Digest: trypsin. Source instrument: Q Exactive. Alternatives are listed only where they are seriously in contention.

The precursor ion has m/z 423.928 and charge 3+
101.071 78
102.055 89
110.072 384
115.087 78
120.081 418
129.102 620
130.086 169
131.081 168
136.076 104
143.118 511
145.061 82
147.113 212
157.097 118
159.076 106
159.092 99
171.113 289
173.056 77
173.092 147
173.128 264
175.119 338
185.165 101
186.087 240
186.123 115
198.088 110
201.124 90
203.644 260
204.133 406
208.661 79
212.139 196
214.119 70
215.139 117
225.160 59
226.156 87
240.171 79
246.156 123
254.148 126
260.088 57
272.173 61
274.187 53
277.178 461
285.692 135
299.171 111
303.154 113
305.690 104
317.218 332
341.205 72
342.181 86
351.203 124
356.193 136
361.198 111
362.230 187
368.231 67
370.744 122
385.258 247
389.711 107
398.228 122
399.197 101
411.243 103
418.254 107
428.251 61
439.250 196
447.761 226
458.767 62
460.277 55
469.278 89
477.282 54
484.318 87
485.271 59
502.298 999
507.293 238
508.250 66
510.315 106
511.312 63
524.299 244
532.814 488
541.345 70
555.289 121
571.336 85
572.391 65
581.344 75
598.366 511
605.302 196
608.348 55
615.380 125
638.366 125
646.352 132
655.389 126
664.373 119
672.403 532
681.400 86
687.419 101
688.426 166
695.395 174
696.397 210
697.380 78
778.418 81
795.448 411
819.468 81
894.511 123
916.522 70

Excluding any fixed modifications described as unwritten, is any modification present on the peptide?
Nope.

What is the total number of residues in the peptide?
The peptide is 12 residues long.

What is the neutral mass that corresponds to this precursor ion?
Subtract 1.00728 from the m/z and multiply the result by 3: 1268.762 Da.

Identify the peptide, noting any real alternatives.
{"KKPPFGIGQIGK": "high, 99%"}

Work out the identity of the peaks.
imm Q 101.071 | imm F 120.081 | b2(2+) 129.102 | y1-NH3 130.086 | y1 147.113 | y2-H2O 186.123 | y2 204.133 | b4(2+) 226.156 | b2-NH3 240.171 | IGQ internal 299.171 | y3 317.218 | PPF internal 342.181 | GIGQ internal 356.193 | prec-NH3(3+) 418.254 | y4-NH3 428.251 | y9(2+) 458.767 | b9(2+) 477.282 | y5-NH3 485.271 | y5 502.298 | y10(2+) 507.293 | y11(2+) 571.336 | b5-NH3 581.344 | b5 598.366 | y6 615.380 | b6-NH3 638.366 | b6 655.389 | y7 672.403 | y8 819.468 | y9 916.522
Probably co-isolated: DGSLTVNAVHVR (3+, m/z 423.23): b2 173.056 | y1 175.119 | b3 260.088 | y2 274.187 | y3 411.243 | y4 510.315 | y6 695.395